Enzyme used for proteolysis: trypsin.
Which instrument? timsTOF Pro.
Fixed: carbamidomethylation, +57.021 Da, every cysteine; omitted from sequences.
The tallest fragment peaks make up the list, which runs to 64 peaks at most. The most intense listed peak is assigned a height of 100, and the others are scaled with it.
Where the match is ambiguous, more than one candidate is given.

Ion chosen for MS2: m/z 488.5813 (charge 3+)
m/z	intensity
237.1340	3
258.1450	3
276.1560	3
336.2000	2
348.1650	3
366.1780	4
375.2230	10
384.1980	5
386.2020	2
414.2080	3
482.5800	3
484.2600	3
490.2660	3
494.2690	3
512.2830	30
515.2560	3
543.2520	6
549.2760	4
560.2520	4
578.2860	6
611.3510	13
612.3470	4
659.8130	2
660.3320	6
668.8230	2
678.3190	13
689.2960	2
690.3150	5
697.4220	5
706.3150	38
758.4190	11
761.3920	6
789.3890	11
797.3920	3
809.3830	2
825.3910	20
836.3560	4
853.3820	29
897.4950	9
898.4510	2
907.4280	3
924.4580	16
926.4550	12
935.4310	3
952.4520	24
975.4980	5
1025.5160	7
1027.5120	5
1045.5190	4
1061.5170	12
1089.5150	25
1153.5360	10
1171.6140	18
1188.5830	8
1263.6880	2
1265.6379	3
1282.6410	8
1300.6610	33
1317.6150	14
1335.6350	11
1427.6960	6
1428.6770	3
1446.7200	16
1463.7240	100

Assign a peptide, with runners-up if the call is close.
YERQEFVHVEK
Est. probability: 0.99

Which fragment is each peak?
237.1340 [VH internal]; 258.1450 [y2-18]; 276.1560 [y2]; 336.2000 [VHV internal]; 348.1650 [HVE-18 internal]; 366.1780 [HVE internal]; 375.2230 [y3]; 414.2080 [ERQ internal]; 482.5800 [precursor-18^3]; 494.2690 [y4-18]; 512.2830 [y4]; 543.2520 [ERQE internal]; 560.2520 [b4-17]; 611.3510 [y5]; 678.3190 [a5]; 689.2960 [b5-17]; 706.3150 [b5]; 758.4190 [y6]; 825.3910 [a6]; 836.3560 [b6-17]; 853.3820 [b6]; 924.4580 [a7]; 935.4310 [b7-17]; 952.4520 [b7]; 1061.5170 [a8]; 1089.5150 [b8]; 1171.6140 [y9]; 1188.5830 [b9]; 1282.6410 [y10-18]; 1300.6610 [y10]; 1317.6150 [b10]; 1463.7240 [precursor]

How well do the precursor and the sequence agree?
The calculated m/z equals 488.5808; accordingly, the error equals +1.1 ppm.

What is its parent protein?
ArfGAP with dual PH domains 1 (Adap1, E9PY16), residues 113 to 123.

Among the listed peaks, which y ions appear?
y2, y3, y4, y5, y6, y9 and y10.